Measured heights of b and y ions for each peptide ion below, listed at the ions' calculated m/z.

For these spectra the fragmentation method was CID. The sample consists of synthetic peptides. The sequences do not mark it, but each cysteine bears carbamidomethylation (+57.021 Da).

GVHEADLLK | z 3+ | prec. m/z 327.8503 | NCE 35
1. mz[413.227]=100 [y7++]
2. mz[305.135]=90 [b6++]
3. mz[260.197]=78 [y2]
4. mz[373.281]=74 [y3]
5. mz[488.308]=34 [y4]
6. mz[247.622]=23 [b5++]
7. mz[361.677]=22 [b7++]
8. mz[187.144]=21 [y3++]
9. mz[609.263]=20 [b6]
10. mz[147.113]=14 [y1]
11. mz[418.219]=12 [b8++]
12. mz[494.236]=12 [b5]
13. mz[157.097]=11 [b2]
14. mz[244.658]=9 [y4++]
15. mz[280.176]=8 [y5++]
16. mz[462.761]=7 [y8++]
17. mz[294.156]=6 [b3]
18. mz[212.103]=4 [b4++]
19. mz[423.199]=3 [b4]
20. mz[559.345]=2 [y5]

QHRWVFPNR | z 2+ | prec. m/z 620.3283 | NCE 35
1. mz[556.299]=100 [y8++]
2. mz[818.431]=64 [y6]
3. mz[1065.538]=56 [b8]
4. mz[533.283]=51 [y4]
5. mz[854.442]=44 [b6]
6. mz[386.215]=42 [y3]
7. mz[608.305]=33 [b4]
8. mz[422.226]=31 [b3]
9. mz[487.770]=31 [y7++]
10. mz[707.374]=22 [b5]
11. mz[632.352]=20 [y5]
12. mz[476.251]=9 [b7++]
13. mz[175.119]=7 [y1]
14. mz[1111.591]=7 [y8]
15. mz[266.125]=4 [b2]
16. mz[289.162]=4 [y2]
17. mz[304.656]=4 [b4++]
18. mz[316.679]=4 [y5++]
19. mz[427.725]=4 [b6++]
20. mz[951.495]=4 [b7]
21. mz[974.532]=4 [y7]
22. mz[354.190]=2 [b5++]

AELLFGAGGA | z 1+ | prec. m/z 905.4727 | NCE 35
1. mz[702.382]=100 [b7]
2. mz[816.425]=67 [b9]
3. mz[759.404]=66 [b8]
4. mz[479.225]=30 [y6]
5. mz[574.324]=28 [b5]
6. mz[592.309]=15 [y7]
7. mz[705.393]=15 [y8]
8. mz[631.345]=13 [b6]
9. mz[314.171]=4 [b3]
10. mz[834.436]=4 [y9]
11. mz[332.156]=3 [y5]
12. mz[427.255]=3 [b4]

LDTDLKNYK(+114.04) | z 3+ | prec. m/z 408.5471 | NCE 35
1. mz[390.224]=100 [y5++]
2. mz[498.261]=100 [y7++]
3. mz[555.775]=86 [y8++]
4. mz[229.118]=36 [b2]
5. mz[445.193]=20 [b4]
6. mz[261.156]=17 [y1]
7. mz[538.262]=13 [y3]
8. mz[447.738]=12 [y6++]
9. mz[333.682]=8 [y4++]
10. mz[424.219]=6 [y2]
11. mz[330.166]=5 [b3]
12. mz[666.357]=5 [y4]
13. mz[779.441]=5 [y5]
14. mz[269.635]=3 [y3++]
15. mz[400.711]=3 [b7++]
16. mz[482.243]=3 [b8++]
17. mz[558.277]=3 [b5]
18. mz[686.372]=2 [b6]
19. mz[212.613]=1 [y2++]
20. mz[343.690]=1 [b6++]
21. mz[894.468]=1 [y6]

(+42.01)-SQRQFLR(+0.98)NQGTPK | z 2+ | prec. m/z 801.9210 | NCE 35
1. mz[1359.676]=100 [b11]
2. mz[644.336]=85 [y6]
3. mz[689.337]=32 [b5]
4. mz[959.506]=31 [b7]
5. mz[244.166]=27 [y2]
6. mz[728.868]=15 [b12++]
7. mz[1201.607]=14 [b9]
8. mz[1073.549]=13 [b8]
9. mz[414.210]=12 [b3]
10. mz[530.293]=10 [y5]
11. mz[542.268]=10 [b4]
12. mz[1189.632]=10 [y10]
13. mz[1258.629]=9 [b10]
14. mz[1061.574]=7 [y9]
15. mz[345.213]=6 [y3]
16. mz[402.235]=5 [y4]
17. mz[531.291]=5 [y9++]
18. mz[601.307]=5 [b9++]
19. mz[673.370]=5 [y11++]
20. mz[737.400]=5 [y12++]
21. mz[537.278]=4 [b8++]
22. mz[914.505]=4 [y8]
23. mz[629.818]=3 [b10++]
24. mz[680.342]=3 [b11++]
25. mz[401.714]=2 [b6++]
26. mz[480.257]=2 [b7++]